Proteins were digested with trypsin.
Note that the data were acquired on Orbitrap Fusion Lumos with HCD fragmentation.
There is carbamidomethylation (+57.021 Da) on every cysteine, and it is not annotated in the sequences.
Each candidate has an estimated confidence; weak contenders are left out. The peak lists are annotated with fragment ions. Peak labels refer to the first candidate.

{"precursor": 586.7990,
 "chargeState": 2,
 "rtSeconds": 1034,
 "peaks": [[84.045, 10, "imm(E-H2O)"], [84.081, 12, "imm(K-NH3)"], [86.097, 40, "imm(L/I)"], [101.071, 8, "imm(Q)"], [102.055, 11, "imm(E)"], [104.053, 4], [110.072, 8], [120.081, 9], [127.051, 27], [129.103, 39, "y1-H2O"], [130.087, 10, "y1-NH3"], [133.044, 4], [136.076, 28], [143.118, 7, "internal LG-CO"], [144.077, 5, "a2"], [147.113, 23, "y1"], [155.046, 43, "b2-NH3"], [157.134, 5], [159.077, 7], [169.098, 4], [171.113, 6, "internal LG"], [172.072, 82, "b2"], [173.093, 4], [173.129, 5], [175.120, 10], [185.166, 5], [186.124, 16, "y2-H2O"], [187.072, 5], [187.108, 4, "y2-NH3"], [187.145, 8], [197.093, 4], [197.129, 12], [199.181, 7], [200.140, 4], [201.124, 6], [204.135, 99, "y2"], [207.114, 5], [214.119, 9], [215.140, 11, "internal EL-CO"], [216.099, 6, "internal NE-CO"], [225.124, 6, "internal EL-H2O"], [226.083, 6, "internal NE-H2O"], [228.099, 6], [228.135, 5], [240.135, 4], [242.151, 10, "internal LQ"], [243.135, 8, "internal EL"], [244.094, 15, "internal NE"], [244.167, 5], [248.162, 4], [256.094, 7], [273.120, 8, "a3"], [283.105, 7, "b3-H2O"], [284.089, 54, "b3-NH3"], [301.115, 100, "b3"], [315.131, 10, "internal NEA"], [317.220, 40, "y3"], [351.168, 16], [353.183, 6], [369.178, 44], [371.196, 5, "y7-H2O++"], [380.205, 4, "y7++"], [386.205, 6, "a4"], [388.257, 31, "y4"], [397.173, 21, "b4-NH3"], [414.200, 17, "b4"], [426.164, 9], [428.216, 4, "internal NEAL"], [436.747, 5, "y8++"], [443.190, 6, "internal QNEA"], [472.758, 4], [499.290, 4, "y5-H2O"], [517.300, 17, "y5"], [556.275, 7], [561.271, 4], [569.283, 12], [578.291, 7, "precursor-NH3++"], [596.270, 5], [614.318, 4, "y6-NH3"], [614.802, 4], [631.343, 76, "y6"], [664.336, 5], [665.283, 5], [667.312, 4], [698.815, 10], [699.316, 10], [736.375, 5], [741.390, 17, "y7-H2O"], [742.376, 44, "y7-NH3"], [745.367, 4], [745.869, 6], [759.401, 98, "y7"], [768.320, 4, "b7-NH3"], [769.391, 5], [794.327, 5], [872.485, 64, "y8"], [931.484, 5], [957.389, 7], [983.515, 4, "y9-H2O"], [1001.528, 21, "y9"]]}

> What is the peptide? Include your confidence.
GNELQNEALGK (very high, 99%)

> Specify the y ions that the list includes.
y1, y2, y3, y4, y5, y6, y7, y8 and y9.

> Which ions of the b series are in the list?
b2, b3 and b4.

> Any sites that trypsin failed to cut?
Missed cleavages: none.